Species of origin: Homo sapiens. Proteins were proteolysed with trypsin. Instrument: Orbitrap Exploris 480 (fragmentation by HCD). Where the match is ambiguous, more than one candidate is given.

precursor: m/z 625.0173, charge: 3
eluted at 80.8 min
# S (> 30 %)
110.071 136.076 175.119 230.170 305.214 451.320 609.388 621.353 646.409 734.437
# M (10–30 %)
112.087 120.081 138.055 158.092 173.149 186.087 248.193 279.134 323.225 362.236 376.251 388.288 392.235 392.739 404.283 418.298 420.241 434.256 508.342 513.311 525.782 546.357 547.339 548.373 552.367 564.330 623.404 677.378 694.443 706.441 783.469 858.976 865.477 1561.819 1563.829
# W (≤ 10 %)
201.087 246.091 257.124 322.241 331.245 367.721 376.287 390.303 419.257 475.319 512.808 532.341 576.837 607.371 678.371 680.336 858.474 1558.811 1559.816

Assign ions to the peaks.
intact tag: 305.214
y(1): 451.320
y(2): 552.367
b(3): 564.330
b(4): 621.353
y(3): 623.404
y(4): 694.443
a(5): 706.441
b(5): 734.437
b(6): 865.477

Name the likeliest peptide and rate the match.
1) [TMTpro]-STAGIMNAEAATK[TMTpro] - secure

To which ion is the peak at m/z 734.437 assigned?
m/z 734.437: b(5), the first 5 residues (STAGI), charge 1+.

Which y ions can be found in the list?
y1, y2, y3 and y4.